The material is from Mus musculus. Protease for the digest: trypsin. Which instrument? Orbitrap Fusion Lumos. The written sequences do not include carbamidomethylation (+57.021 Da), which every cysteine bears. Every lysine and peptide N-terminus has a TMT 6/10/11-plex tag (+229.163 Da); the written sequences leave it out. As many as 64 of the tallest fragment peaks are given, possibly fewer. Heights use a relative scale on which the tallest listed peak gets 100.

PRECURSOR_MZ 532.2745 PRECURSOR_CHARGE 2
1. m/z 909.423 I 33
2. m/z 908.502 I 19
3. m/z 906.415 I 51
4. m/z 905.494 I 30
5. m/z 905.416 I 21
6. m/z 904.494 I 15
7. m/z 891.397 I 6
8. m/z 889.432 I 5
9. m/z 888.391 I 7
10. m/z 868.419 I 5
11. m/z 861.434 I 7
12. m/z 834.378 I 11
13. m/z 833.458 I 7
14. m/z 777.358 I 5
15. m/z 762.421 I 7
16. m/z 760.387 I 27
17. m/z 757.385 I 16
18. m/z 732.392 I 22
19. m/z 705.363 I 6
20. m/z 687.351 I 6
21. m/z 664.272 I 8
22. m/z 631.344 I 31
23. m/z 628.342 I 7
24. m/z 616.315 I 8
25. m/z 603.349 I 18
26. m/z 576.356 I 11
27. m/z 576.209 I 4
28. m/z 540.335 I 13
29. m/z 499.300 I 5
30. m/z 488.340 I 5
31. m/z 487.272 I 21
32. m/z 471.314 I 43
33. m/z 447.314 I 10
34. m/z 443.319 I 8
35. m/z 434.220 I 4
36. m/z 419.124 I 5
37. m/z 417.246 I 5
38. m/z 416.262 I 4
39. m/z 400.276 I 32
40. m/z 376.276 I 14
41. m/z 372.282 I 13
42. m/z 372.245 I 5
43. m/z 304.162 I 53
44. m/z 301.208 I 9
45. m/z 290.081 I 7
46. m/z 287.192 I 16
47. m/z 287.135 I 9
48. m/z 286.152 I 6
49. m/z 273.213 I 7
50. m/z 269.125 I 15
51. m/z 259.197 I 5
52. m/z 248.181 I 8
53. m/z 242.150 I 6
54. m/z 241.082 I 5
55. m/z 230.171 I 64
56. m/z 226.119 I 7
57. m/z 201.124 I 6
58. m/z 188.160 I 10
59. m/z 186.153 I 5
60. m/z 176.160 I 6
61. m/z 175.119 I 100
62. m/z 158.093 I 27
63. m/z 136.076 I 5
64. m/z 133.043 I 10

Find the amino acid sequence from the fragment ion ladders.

The precursor's neutral mass is 1062.534 Da, given m/z 532.2745 and charge 2+.

y series from the C-terminal end, starting value H2O + H+ (19.018):
y1 175.119: +156.101 = R
y2 304.162: +129.043 = E
y? 664.272: +360.110 = residues left unassigned
y? 777.358: +113.086 = L/I
Last y -> MH+ (whole peptide): 286.18 = G with the terminal +229.16

b series | from N-terminus | start H+ (1.007):
b1 287.192: +286.185 = G with the terminal +229.16
b2 400.276: +113.084 = L/I
b3 471.314: +71.038 = A
b4 631.344: +160.030 = C(+57.02)
b5 760.387: +129.043 = E
b6 889.432: +129.045 = E
From: last b ion; to: whole peptide (MH+ - H2O); difference: 156.10 = R

The match is the peptide GLACEER. Its calculated mass is 1062.533 Da. Telling L from I takes more than these masses.

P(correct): 99%
Fragment annotation:
175.12 → y1
304.16 → y2
664.27 → y5
777.36 → y6
287.19 → b1
400.28 → b2
471.31 → b3
631.34 → b4
760.39 → b5
889.43 → b6
158.09 → y1-NH3
286.15 → y2-H2O
287.14 → y2-NH3
576.21 → y4-NH3
259.20 → a1
372.28 → a2
443.32 → a3
603.35 → a4
732.39 → a5
861.43 → a6
290.08 → int CE
419.12 → int CEE
133.04 → immonium C(cam)
230.17 → tag ion